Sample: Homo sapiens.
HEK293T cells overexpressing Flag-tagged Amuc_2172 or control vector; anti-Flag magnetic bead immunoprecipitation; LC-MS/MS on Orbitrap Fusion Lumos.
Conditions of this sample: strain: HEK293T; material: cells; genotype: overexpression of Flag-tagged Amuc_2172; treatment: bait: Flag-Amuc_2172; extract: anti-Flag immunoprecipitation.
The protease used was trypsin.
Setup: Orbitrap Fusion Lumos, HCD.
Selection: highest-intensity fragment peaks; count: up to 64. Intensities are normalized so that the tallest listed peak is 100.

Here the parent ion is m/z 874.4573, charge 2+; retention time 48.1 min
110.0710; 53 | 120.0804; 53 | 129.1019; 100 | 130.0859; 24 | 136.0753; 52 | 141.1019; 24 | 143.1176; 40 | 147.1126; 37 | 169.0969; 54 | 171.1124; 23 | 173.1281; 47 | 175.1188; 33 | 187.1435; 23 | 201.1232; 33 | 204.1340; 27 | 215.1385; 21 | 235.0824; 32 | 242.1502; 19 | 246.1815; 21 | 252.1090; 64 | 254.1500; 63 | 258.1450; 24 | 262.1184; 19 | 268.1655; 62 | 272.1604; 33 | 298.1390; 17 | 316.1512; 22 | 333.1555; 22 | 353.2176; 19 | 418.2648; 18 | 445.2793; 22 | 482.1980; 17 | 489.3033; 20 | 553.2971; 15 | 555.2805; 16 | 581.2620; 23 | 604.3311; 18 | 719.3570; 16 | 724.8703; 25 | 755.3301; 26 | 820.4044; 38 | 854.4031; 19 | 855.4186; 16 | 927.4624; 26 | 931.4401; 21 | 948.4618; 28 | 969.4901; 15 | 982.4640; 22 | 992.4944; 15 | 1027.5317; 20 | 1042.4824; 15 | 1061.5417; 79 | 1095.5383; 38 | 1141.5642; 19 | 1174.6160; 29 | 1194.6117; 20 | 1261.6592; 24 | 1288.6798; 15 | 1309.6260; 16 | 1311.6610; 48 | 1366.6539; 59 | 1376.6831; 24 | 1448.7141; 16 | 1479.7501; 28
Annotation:
ion	m/z
y1-H2O	129.1019
y10	1061.5417
b3-H2O	254.1500
a2	143.1176
y8	820.4044
y1	147.1126
b3	272.1604
y9	948.4618
y2	204.1340
y1-NH3	130.0859
y13	1376.6831
y12	1261.6592
b2	171.1124
internal-TVD	316.1512
y9-NH3	931.4401
y5	489.3033
b4-H2O	353.2176
y4	418.2648
y6	604.3311
internal-TVD-H2O	298.1390
y7	719.3570
b6-H2O	555.2805
Potential peptides:
* GLTVDSILQTDDATLGK selected as M+1 [0.90]
* TVVHGLVDFIQNYSR [0.05]
Mods: none
Molecular formula: C74H127N19O29
Theoretical neutral mass: 1745.9047 Da
Explained intensity: 37%
Observed mass: 1746.900 Da (M+1 peak)
Order taken from the database: G1-L2, S6-I7, T14-L15